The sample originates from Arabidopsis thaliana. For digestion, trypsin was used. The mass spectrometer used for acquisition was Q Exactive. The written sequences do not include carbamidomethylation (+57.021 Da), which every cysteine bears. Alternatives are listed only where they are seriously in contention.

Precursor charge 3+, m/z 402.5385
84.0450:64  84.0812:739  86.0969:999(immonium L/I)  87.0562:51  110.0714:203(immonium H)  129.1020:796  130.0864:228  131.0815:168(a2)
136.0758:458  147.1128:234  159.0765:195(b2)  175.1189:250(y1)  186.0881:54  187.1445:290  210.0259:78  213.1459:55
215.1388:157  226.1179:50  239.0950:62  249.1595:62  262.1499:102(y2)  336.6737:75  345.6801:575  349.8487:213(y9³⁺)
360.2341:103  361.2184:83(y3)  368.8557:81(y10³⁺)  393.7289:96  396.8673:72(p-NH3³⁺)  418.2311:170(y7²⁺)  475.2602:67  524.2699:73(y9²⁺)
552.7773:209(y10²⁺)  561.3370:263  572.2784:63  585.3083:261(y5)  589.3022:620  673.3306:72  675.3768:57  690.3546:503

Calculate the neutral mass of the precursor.
First m/z − 1.00728, then × 3: 1204.594 Da.

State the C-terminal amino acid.
Arginine [R].

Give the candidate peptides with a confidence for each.
1. TGPDHLSHVSR: 99%